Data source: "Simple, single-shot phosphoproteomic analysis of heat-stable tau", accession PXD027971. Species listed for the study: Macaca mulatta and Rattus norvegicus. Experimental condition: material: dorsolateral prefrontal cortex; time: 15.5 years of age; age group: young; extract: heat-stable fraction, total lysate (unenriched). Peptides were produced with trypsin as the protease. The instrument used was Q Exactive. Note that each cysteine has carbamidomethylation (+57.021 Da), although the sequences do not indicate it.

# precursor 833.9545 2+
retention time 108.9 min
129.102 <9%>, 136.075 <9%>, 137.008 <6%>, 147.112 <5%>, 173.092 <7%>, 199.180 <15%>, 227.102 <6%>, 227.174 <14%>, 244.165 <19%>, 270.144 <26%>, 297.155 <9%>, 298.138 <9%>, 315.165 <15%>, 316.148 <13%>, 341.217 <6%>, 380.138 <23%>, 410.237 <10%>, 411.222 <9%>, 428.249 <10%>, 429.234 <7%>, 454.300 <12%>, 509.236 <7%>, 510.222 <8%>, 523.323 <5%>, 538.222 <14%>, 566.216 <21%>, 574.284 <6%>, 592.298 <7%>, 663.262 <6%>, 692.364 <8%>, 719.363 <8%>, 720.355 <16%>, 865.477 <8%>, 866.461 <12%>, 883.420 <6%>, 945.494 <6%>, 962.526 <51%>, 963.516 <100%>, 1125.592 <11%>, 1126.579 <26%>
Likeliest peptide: LINSLYPPGQ[Deamidated]EPIPK
Match probability: 90%
Modifications: deamidation on Q10; Molecular formula: C78H123N17O23; Monoisotopic mass: 1665.8978 Da; Precursor error: -2.0 ppm; Bond coverage: 9 of 14; Precursor neutral mass: 1665.894 Da
Identified fragments: 129.10 = y1-H2O, 136.08 = immonium Y, 147.11 = y1, 199.18 = a2, 227.10 = int. EP, 227.17 = b2, 244.17 = y2, 297.16 = int. INS-H2O, 315.17 = int. INS, 341.22 = b3, 410.24 = b4-H2O, 411.22 = b4-NH3, 428.25 = b4, 454.30 = y4, 523.32 = b5-H2O, 866.46 = y8, 945.49 = y9-H2O, 963.52 = y9, 1126.58 = y10